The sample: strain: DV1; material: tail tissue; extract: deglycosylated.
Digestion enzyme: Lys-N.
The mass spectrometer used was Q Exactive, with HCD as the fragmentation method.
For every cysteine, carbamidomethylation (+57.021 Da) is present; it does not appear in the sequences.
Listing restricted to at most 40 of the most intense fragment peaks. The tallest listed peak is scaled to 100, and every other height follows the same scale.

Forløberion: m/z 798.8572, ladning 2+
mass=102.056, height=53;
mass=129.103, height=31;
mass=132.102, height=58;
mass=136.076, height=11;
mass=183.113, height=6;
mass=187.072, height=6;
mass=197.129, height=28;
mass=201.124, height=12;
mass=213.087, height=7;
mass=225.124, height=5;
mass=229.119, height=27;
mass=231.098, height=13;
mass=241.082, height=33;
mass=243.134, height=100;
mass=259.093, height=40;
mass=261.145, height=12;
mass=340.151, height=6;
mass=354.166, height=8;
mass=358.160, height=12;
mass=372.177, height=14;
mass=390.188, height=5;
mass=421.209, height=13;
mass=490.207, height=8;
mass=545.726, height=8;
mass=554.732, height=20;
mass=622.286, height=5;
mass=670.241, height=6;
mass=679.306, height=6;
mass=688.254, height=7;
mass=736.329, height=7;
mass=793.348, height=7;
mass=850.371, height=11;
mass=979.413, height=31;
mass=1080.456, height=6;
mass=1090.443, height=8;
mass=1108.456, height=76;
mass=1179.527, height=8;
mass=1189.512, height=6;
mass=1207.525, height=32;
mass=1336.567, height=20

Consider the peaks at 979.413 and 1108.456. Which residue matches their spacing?
Gap 129.043: glutamate (E), residue mass 129.043.

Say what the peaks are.
132.102  y(1)
261.145  y(2)
390.188  y(3)
421.209  b(3)
622.286  b(6)
679.306  b(7)
736.329  b(8)
793.348  b(9)
850.371  b(10)
979.413  b(11)
490.207  b(11)^2+
1108.456  b(12)
554.732  b(12)^2+
1207.525  b(13)
1336.567  b(14)
243.134  y(2)-H2O
372.177  y(3)-H2O
1090.443  b(12)-H2O
545.726  b(12)-H2O^2+
1189.512  b(13)-H2O
1080.456  a(12)
1179.527  a(13)
187.072  internal GE
201.124  internal EV-CO
229.119  internal EV
231.098  internal EE-CO
241.082  internal EE-H2O
259.093  internal EE
340.151  internal EEV-H2O
358.160  internal EEV
102.056  E immonium
136.076  Y immonium

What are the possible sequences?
{"KYESGGGGGGEEVEEL": 0.99}